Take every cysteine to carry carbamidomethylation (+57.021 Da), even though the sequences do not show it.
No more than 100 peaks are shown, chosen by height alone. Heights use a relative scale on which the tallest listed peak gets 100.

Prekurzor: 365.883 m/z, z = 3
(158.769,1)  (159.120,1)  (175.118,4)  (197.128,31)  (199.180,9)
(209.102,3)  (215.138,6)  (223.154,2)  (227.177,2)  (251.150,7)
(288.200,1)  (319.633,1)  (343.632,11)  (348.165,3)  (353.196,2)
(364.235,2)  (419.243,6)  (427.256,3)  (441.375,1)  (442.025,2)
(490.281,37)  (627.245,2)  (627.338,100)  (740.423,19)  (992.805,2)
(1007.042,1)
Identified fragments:
175.118	y1 +R
288.200	y2 +I
419.243	y3 +M
490.281	y4 +A
627.338	y5 +H
740.423	y6 +L
427.256	y7²⁺ +L
215.138	a2
199.180	int. IL-CO
209.102	int. HA
223.154	int. LH-CO
227.177	int. IL
251.150	int. LH
364.235	int. LLH
Likeliest peptide: EILLHAMIR (prob. 0.99)
Modifications: none; Elemental formula: C49H86N14O12S; Monoisotopic mass: 1094.6270 Da; Share of listed intensity explained: 78%; Cleavages seen: 7 of 8; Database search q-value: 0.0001; Taxon: Caenorhabditis elegans; Residues the ladder does not order: E1-I2

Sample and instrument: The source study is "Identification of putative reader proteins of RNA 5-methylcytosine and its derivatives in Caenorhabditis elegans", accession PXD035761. The sample is from Caenorhabditis elegans. Cleavage enzyme: trypsin. The data come from Q Exactive. The peak lists were processed by MaxQuant, which moves fragments of known charge to their 1+ m/z.